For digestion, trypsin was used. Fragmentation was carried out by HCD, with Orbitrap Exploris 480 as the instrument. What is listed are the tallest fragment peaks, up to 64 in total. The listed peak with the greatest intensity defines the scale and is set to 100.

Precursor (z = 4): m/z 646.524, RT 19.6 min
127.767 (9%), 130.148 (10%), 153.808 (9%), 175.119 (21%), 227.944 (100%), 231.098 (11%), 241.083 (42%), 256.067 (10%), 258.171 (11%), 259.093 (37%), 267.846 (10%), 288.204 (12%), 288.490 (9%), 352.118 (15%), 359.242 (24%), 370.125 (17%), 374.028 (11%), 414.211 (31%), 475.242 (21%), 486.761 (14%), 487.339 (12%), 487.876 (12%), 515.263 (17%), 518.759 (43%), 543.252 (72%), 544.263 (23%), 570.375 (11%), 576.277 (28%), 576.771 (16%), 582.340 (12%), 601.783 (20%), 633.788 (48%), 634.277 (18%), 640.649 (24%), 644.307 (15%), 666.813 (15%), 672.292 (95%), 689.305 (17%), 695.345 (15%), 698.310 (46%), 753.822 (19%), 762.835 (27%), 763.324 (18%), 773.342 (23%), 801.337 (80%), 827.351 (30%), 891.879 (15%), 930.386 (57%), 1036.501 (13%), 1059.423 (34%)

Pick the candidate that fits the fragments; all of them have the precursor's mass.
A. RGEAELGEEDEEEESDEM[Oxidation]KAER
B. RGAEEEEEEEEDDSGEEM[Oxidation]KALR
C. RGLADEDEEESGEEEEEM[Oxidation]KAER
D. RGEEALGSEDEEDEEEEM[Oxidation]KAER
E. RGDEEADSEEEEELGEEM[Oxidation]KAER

B - RGAEEEEEEEEDDSGEEM[Oxidation]KALR. The b and y ions that match come to 3 for A, 19 for B, 1 for C, 2 for D and 1 for E.

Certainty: 99%
Fragment ions: y1 (175.119), y2 (288.204), y3 (359.242), y4 (487.339), y8 2+ (475.242), y9 (1036.501), y9 2+ (518.759), y10 2+ (576.277), y11 2+ (633.788), y12 2+ (698.310), y13 2+ (762.835), y14 2+ (827.351), y15 2+ (891.879), b4 (414.211), b5 (543.252), b6 (672.292), b7 (801.337), b8 (930.386), b9 (1059.423), y5-CH4SO (570.375), y9-CH4SO 2+ (486.761), y11-CH4SO 2+ (601.783), y12-H2O 2+ (689.305), y13-H2O 2+ (753.822), a7 (773.342), int EE-CO (231.098), int EE-H2O (241.083), int EE (259.093)